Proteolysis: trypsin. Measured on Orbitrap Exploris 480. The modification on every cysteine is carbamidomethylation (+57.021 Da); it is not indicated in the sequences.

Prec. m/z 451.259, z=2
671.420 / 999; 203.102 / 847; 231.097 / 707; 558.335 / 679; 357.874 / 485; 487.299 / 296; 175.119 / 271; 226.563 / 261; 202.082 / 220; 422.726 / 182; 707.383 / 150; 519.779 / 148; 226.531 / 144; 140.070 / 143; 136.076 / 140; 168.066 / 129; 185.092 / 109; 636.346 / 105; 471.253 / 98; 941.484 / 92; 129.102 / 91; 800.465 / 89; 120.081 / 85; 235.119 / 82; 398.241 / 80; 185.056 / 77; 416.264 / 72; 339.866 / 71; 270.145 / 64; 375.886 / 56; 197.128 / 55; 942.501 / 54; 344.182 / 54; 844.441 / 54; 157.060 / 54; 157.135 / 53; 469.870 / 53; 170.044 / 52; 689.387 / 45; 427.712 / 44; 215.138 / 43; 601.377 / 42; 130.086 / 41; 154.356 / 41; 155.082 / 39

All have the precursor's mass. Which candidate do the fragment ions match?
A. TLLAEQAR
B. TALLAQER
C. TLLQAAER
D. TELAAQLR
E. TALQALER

D, i.e. TELAAQLR.

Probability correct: 99%
Explained peaks:
* 175.119 = y(1)
* 416.264 = y(3)
* 487.299 = y(4)
* 558.335 = y(5)
* 671.420 = y(6)
* 800.465 = y(7)
* 231.097 = b(2)
* 344.182 = b(3)
* 203.102 = a(2)